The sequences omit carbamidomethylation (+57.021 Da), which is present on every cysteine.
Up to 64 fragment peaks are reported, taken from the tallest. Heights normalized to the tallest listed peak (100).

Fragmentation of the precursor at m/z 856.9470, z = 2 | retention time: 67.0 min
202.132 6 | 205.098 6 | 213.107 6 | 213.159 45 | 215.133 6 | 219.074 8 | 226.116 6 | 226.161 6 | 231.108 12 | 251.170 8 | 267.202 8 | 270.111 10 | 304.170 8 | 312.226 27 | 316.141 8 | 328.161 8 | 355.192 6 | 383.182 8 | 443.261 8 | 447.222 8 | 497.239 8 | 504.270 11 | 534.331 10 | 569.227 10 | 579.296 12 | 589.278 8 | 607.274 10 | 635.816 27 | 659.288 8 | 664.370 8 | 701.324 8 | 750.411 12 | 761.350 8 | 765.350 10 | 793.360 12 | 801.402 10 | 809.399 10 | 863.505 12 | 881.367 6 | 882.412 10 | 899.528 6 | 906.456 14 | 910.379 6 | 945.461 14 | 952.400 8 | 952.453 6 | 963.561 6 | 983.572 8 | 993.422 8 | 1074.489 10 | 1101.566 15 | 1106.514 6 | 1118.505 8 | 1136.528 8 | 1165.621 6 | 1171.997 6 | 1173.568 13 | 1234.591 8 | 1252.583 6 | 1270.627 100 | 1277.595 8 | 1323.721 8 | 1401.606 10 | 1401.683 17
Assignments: b2 = 213.159, b3 = 312.226, b4 = 443.261, y11++ = 635.816, y12++ = 701.324, b7-H2O = 750.411, y6 = 801.402, y8 = 945.461, y9 = 1074.489, y10 = 1173.568, y11 = 1270.627, y12 = 1401.683
Peptide: VLVMPVEGSHWLSMK 0.99
Modified residues: none; Share of listed intensity explained: 40%; Measured neutral mass: 1711.879 Da; Residues whose order the peaks leave open: V1-L2, G8-S9, H10-K15

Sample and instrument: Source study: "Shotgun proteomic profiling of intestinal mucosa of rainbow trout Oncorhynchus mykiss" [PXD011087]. The sample analysed here came from Oncorhynchus mykiss. The sample: material: posterior intestinal mucosa; treatment: Yersinia ruckeri biotype 2 (A7959-11) bath exposure; time: 3 days post exposure; extract: FASP tryptic digest. Protease used: trypsin. Instrument | TripleTOF 5600.